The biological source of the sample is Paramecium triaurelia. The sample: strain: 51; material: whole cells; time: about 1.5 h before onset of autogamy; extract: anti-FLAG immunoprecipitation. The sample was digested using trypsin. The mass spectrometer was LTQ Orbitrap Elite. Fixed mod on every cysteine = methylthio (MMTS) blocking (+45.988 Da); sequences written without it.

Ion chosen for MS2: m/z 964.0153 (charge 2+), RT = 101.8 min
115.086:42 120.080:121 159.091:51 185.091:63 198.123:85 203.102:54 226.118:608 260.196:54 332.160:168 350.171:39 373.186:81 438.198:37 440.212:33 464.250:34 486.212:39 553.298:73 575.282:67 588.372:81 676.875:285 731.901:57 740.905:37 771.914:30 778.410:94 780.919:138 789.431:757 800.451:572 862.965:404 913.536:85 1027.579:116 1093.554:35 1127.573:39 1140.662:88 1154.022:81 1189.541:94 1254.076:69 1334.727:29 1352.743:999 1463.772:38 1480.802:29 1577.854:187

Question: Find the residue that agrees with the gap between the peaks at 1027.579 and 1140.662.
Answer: The spacing of 113.083 matches leucine or isoleucine (L/I), whose residue mass is 113.084.

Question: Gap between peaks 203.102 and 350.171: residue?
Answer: The gap equals 147.069 and corresponds to phenylalanine (F), which has a residue mass of 147.068.

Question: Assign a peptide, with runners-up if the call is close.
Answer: TTFPQPDLNIPDTQVLK, very strong

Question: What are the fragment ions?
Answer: 120.080 -> imm F | 185.091 -> b2-H2O | 198.123 -> internal PQ-CO | 203.102 -> b2 | 226.118 -> internal PQ | 260.196 -> y2 | 332.160 -> b3-H2O | 350.171 -> b3 | 373.186 -> internal FPQ | 438.198 -> internal PQPD | 440.212 -> internal PDLN | 553.298 -> internal PDLNI | 575.282 -> b5 | 588.372 -> y5 | 676.875 -> y12(2+) | 731.901 -> y13-H2O(2+) | 740.905 -> y13(2+) | 780.919 -> y14-NH3(2+) | 789.431 -> y14(2+) | 800.451 -> y7 | 862.965 -> y15(2+) | 913.536 -> y8 | 1027.579 -> y9 | 1127.573 -> b10 | 1140.662 -> y10 | 1334.727 -> y12-H2O | 1352.743 -> y12 | 1463.772 -> y13-NH3 | 1480.802 -> y13 | 1577.854 -> y14

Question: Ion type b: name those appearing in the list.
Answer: b2, b3, b5 and b10.

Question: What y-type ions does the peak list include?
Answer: y2, y5, y7, y8, y9, y10, y12, y13, y14 and y15.

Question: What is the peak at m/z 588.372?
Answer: mz=588.372; ion=y5; description=the last 5 residues (TQVLK), charge 1+

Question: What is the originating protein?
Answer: Uncharacterized protein (POCTA_138.1.T0090058, A0A8S1SCR8, Paramecium octaurelia), residues 6864 to 6880; number of other genes with the same peptide: 2.